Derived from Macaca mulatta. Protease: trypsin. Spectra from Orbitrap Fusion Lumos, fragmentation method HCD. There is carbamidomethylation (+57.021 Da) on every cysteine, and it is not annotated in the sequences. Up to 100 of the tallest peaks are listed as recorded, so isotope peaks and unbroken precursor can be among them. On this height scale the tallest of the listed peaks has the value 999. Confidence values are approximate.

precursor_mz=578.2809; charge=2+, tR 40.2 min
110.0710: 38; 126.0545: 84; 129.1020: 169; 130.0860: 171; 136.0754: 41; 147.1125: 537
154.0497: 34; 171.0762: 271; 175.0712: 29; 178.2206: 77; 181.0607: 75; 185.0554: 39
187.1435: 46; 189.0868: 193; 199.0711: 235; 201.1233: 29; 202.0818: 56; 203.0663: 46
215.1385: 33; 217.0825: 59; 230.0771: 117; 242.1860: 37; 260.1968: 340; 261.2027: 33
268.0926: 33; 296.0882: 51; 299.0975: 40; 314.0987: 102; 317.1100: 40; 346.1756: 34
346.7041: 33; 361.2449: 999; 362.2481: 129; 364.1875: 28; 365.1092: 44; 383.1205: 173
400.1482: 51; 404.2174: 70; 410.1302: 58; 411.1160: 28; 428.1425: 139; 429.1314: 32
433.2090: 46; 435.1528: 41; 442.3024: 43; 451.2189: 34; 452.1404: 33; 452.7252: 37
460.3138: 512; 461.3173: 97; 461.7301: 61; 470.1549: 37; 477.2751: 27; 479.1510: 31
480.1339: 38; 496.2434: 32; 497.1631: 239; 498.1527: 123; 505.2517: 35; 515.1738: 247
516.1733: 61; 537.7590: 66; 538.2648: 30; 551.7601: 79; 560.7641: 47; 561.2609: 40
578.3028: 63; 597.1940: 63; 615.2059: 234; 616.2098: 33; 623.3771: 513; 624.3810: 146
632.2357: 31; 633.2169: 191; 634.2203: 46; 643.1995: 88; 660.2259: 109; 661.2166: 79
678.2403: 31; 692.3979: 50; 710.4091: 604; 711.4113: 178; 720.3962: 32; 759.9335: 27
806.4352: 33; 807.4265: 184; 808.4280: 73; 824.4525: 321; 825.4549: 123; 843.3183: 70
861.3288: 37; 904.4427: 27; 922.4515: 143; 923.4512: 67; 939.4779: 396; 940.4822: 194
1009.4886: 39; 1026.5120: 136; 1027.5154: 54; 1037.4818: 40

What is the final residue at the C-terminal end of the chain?
The residue is lysine (K).

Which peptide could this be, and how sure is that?
ESDNSYVTLK [0.99]

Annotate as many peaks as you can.
- y1, 147.1125
- y2, 260.1968
- y3, 361.2449
- y4, 460.3138
- y5, 623.3771
- y6, 710.4091
- y7, 824.4525
- y8, 939.4779
- y9, 1026.5120
- b2, 217.0825
- y1-H2O, 129.1020
- y1-NH3, 130.0860
- y2-H2O, 242.1860
- y4-H2O, 442.3024
- y6-H2O, 692.3979
- y6-H2O++, 346.7041
- y7-H2O, 806.4352
- y7-NH3, 807.4265
- y7-NH3++, 404.2174
- y8-NH3, 922.4515
- y8-NH3++, 461.7301
- y9-NH3, 1009.4886
- b2-H2O, 199.0711
- b3-H2O, 314.0987
- b4-H2O, 428.1425
- b5-H2O, 515.1738
- b6-H2O, 678.2403
- a2, 189.0868
- SD-CO internal, 175.0712
- SD-H2O internal, 185.0554
- TL-CO internal, 187.1435
- VT internal, 201.1233
- NS internal, 202.0818
- SD internal, 203.0663
- TL internal, 215.1385
- DN internal, 230.0771
- SDN-H2O internal, 299.0975
- SDN internal, 317.1100
- YVT-H2O internal, 346.1756
- YVT internal, 364.1875
- SYVT internal, 451.2189
- YVTL internal, 477.2751
- imm Y, 136.0754
- y2 13C, 261.2027
- y3 13C, 362.2481
- y4 13C, 461.3173
- b5-H2O 13C, 516.1733
- y5 13C, 624.3810
- y6 13C, 711.4113
- y7-NH3 13C, 808.4280
- y7 13C, 825.4549
- y8-NH3 13C, 923.4512
- y8 13C, 940.4822
- y9 13C, 1027.5154

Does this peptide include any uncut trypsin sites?
No site was missed.